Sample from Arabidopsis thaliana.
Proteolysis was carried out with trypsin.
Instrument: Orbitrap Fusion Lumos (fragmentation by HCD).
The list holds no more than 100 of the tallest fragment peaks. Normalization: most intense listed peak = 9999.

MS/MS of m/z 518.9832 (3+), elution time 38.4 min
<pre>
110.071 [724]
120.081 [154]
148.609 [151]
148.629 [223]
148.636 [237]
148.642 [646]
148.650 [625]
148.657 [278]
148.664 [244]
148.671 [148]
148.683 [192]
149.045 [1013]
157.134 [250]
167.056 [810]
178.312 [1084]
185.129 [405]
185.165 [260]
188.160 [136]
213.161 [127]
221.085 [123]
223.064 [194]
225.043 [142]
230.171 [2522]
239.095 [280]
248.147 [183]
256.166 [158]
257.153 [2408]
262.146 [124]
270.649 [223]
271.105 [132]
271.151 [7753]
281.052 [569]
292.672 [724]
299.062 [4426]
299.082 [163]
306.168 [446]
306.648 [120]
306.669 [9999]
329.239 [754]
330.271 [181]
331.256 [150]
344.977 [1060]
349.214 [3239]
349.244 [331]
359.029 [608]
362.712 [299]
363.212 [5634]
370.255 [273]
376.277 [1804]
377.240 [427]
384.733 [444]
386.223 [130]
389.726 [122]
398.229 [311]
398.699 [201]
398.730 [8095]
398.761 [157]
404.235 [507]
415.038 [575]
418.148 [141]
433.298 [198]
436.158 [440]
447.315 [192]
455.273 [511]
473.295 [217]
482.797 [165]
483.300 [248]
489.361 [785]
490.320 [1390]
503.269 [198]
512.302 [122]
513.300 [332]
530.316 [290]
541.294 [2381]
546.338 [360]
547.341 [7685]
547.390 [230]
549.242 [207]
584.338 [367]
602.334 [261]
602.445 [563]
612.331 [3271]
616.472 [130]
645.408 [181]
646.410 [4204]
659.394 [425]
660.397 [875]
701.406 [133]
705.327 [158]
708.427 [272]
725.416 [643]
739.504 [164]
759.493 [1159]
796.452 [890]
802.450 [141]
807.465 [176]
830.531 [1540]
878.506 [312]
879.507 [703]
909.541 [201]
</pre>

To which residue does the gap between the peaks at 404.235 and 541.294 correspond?
Subtraction gives 137.059, which matches the residue mass of histidine (H) (137.059).

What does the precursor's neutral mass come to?
1553.928 Da, found by subtracting 1.00728 from the m/z and multiplying the difference by 3.

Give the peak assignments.
mz,ion
306.669,b4++
398.730,b6++
271.151,b3++
547.341,y3+
363.212,b5++
646.410,y4+
612.331,b4+
230.171,cleaved tag
541.294,b3+
376.277,y1+
830.531,y6+
490.320,y2+
759.493,y5+
796.452,b6+
110.071,H immonium
725.416,b5+
455.273,b7++
404.235,b2+
185.129,AI internal
584.338,a4+
530.316,y3-NH3+
185.165,LV-CO internal
157.134,AI-CO internal
473.295,y2-NH3+
909.541,b7+
256.166,AIA internal
386.223,b2-H2O+
213.161,LV internal
262.146,b3-H2O++
389.726,b6-H2O++

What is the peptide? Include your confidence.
{"(+229.16)-SSHAIALVGNK(+229.16)": 0.99}
Another precursor seems to contribute: (+229.16)-TGDVVTIEHK(+229.16) [z=3] - b3+ 503.269, b4+ 602.334, b5+ 701.406, b6+ 802.450